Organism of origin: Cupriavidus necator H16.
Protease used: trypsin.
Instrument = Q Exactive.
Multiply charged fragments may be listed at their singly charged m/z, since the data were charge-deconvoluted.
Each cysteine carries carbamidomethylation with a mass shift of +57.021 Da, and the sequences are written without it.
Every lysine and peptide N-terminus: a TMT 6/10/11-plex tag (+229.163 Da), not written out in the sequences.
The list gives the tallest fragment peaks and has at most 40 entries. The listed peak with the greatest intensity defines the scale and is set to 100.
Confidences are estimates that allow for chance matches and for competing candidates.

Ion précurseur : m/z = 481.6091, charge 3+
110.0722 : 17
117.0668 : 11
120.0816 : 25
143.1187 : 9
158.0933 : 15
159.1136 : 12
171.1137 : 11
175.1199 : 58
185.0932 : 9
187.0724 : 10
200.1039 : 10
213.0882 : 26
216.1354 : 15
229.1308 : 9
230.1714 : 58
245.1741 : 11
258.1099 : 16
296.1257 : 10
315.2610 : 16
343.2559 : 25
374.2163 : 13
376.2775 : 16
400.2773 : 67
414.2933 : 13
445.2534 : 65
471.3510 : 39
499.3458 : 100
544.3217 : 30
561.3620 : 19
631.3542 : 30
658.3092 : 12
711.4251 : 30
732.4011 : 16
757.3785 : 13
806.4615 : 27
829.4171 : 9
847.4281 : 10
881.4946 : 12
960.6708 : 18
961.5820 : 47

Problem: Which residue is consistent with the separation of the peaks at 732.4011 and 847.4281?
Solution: The spacing of 115.0270 matches aspartate (D), whose residue mass is 115.0269.

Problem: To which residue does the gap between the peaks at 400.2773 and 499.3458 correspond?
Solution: The gap amounts to 99.0685; the matching residue is valine (V) at residue mass 99.0684.

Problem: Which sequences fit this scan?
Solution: IGVPDTSVAQAR
Estimated confidence: 99%
Lower-ranked matches: none close

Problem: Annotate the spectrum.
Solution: 143.12 [internal VA-CO] | 158.09 [y1-NH3] | 171.11 [internal VA] | 175.12 [y1] | 185.09 [internal PD-CO] | 200.10 [internal AQ] | 213.09 [internal PD] | 229.13 [y2-NH3] | 230.17 [tag ion] | 315.26 [a1] | 343.26 [b1] | 374.22 [y3] | 400.28 [b2] | 445.25 [y4] | 471.35 [a3] | 499.35 [b3] | 544.32 [y5] | 631.35 [y6] | 711.43 [b5] | 732.40 [y7] | 829.42 [y8-H2O] | 847.43 [y8] | 881.49 [b7-H2O]

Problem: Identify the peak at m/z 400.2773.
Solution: mz=400.2773; ion=b2; description=the first 2 residues (IG), charge 1+

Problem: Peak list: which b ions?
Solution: b1, b2, b3 and b5.

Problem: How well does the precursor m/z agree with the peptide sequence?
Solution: The error is -2.6 ppm, given a calculated m/z of 481.6103.

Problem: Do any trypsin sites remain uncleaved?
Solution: Missed cleavages: none.